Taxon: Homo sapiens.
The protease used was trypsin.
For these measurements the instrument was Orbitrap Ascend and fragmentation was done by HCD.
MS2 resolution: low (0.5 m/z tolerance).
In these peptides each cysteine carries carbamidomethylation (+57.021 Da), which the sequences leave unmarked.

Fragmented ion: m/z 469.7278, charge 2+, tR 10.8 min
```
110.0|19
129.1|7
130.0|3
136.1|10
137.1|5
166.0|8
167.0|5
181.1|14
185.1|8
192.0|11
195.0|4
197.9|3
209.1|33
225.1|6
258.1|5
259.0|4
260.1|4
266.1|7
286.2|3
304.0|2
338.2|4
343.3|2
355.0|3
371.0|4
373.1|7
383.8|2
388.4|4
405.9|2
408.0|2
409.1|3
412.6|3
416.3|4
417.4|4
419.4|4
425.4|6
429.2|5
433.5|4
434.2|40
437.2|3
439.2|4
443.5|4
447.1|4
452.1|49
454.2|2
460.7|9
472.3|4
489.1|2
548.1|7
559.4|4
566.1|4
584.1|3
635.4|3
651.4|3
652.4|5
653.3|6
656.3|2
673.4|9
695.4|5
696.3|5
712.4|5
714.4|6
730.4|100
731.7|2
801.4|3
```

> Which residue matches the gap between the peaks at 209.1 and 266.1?
Between the peaks lies a gap of 57.0, matching glycine (G), for which the residue mass is 57.0.

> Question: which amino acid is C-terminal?
R, that is, arginine.

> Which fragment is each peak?
730.4 y7; 434.2 y8 2+; 209.1 b2; 110.0 immonium H; 181.1 a2; 192.0 b2-NH3; 460.7 parent-H2O 2+; 673.4 y6; 185.1 y1; 266.1 b3; 712.4 y7-H2O; 559.4 y5; 472.3 y4; 656.3 y6-NH3

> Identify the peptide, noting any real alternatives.
AHGNSGMVR(+10.01)
ID confidence: near certain
Close rivals: none found